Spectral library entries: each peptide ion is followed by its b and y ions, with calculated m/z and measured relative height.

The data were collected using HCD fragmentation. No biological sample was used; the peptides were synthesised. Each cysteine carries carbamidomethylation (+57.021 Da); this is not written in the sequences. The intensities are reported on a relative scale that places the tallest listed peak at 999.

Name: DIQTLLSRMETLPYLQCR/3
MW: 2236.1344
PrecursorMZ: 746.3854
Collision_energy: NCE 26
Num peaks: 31
175.119 40 y(1)
229.118 80 b(2)
335.150 20 y(2)
357.177 80 b(3)
418.708 559 y(6)^2
458.225 60 b(4)
463.208 50 y(3)
464.267 40 b(8)^2
475.250 50 y(7)^2
571.309 50 b(5)
576.292 60 y(4)
594.308 50 b(10)^2
644.832 100 b(11)^2
684.393 40 b(6)
733.866 40 y(11)^2
739.356 60 y(5)
771.425 20 b(7)
777.382 120 y(12)^2
831.432 30 b(14)^2
833.924 280 y(13)^2
836.408 999 y(6)
890.466 120 y(14)^2
927.526 50 b(8)
940.990 240 y(15)^2
949.492 40 y(7)
1005.019 140 y(16)^2
1050.540 50 y(8)
1058.566 30 b(9)
1187.609 50 b(10)
1288.657 100 b(11)
1401.741 120 b(12)

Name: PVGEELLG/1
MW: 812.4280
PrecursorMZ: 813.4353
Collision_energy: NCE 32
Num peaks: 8
189.123 50 y(2)
197.128 390 b(2)
254.150 290 b(3)
302.207 20 y(3)
383.193 759 b(4)
512.235 999 b(5)
625.319 969 b(6)
738.403 220 b(7)

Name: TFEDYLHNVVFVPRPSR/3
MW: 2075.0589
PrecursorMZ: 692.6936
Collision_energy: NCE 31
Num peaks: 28
175.119 50 y(1)
249.123 330 b(2)
306.682 40 y(5)^2
356.217 40 y(6)^2
359.204 40 y(3)
378.166 50 b(3)
429.751 20 y(7)^2
479.285 70 y(8)^2
493.193 130 b(4)
528.819 90 y(9)^2
585.841 410 y(10)^2
612.358 60 y(5)
654.370 999 y(11)^2
656.256 50 b(5)
710.912 569 y(12)^2
711.426 490 y(6)
769.340 20 b(6)
792.444 470 y(13)^2
849.957 480 y(14)^2
858.494 50 y(7)
914.479 749 y(15)^2
957.563 40 y(8)
988.013 40 y(16)^2
1020.442 20 b(8)
1056.631 20 y(9)
1170.674 20 y(10)
1218.579 20 b(10)
1583.880 10 y(13)

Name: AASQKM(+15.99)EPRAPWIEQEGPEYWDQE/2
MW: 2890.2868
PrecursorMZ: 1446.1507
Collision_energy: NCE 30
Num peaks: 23
143.081 71 b(2)
276.119 357 y(2)
358.172 285 b(4)
391.146 285 y(3)
486.267 214 b(5)
577.225 500 y(4)
633.302 428 b(6)
740.289 428 y(5)
762.345 999 b(7)
966.384 571 y(7)
1015.499 143 b(9)
1023.405 785 y(8)
1076.510 285 b(19)^2
1086.536 571 b(10)
1152.448 214 y(9)
1158.042 500 b(20)^2
1251.081 143 b(21)^2
1267.568 214 y(20)^2
1280.507 214 y(10)
1308.595 642 b(22)^2
1372.624 214 b(23)^2
1482.752 285 b(13)
1611.795 214 b(14)

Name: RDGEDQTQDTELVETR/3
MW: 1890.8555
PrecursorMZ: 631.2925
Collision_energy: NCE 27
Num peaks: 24
175.119 110 y(1)
272.135 200 b(2)
276.167 470 y(2)
351.146 90 b(6)^2
401.670 340 b(7)^2
405.209 529 y(3)
458.199 200 b(4)
504.278 969 y(4)
523.213 230 b(9)^2
573.226 460 b(5)
573.737 320 b(10)^2
596.296 150 y(10)^2
617.362 929 y(5)
638.258 300 b(11)^2
694.800 110 b(12)^2
701.285 809 b(6)
746.404 589 y(6)
802.333 440 b(7)
847.452 480 y(7)
930.391 250 b(8)
962.479 999 y(8)
1045.418 140 b(9)
1090.537 290 y(9)
1275.508 190 b(11)

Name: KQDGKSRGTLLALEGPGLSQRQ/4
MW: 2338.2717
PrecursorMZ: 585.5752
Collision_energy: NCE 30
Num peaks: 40
147.076 190 y(1)
257.161 20 b(2)
259.638 30 y(4)^2
303.178 70 y(2)
316.180 30 y(5)^2
372.188 80 b(3)
393.217 859 y(7)^2
395.563 20 b(11)^3
419.242 30 b(12)^3
421.728 300 y(8)^2
431.236 160 y(3)
456.937 20 b(13)^3
486.249 20 y(9)^2
499.951 40 b(14)^3
518.268 899 y(4)
518.958 50 b(15)^3
536.299 60 b(10)^2
557.304 20 b(5)
570.316 50 b(17)^3
592.841 230 b(11)^2
628.359 999 b(12)^2
631.352 220 y(5)
634.852 10 y(12)^2
637.022 20 b(19)^3
684.902 529 b(13)^2
688.374 440 y(6)
691.394 20 y(13)^2
731.741 30 b(21)^3
741.917 20 y(14)^2
749.423 360 b(14)^2
770.428 20 y(15)^2
777.934 539 b(15)^2
785.426 320 y(7)
800.437 10 b(7)
842.448 250 y(8)
854.971 240 b(17)^2
911.513 10 b(18)^2
971.490 70 y(9)
1184.675 10 b(11)
1255.712 20 b(12)